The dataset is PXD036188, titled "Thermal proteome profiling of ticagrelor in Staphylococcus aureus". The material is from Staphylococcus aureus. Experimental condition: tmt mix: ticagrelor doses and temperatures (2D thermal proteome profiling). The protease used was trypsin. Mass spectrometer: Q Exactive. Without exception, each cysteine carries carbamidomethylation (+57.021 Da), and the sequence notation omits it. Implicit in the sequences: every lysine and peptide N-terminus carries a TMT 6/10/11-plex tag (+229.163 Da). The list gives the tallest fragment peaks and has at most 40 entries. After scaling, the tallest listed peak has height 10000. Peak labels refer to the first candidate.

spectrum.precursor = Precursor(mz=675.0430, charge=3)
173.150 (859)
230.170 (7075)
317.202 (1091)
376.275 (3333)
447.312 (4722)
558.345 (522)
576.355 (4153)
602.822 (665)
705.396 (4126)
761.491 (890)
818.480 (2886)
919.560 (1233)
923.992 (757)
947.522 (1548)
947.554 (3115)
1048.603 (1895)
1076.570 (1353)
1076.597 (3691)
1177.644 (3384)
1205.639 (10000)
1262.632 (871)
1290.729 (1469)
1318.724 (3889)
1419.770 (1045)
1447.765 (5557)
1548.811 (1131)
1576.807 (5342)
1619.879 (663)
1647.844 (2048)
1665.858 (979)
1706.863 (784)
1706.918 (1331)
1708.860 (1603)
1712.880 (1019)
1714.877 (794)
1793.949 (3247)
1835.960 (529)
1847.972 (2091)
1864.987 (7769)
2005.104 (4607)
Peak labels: 1205.639 = b7, 230.170 = cleaved tag, 1447.765 = b9, 1576.807 = b10, 447.312 = y2, 576.355 = y3, 705.396 = y4, 1318.724 = b8, 1076.597 = b6, 1177.644 = a7, 376.275 = y1, 947.554 = b5, 818.480 = y5, 1647.844 = b11, 1048.603 = a6, 947.522 = y6, 1290.729 = a8, 1076.570 = y7, 1706.918 = y11, 919.560 = a5, 1548.811 = a10, 317.202 = b1, 1419.770 = a9, 761.491 = b3, 1262.632 = y9, 1619.879 = y10, 558.345 = y3-H2O
Matches:
- SSKGEEELEEAK | secure
Calculated monoisotopic mass: 2022.1090 Da
Bond coverage: 10 of 11
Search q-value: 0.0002
Taxon: Staphylococcus aureus
Precursor neutral mass: 2022.107 Da
Order not fixed by the main ion series: G4-E5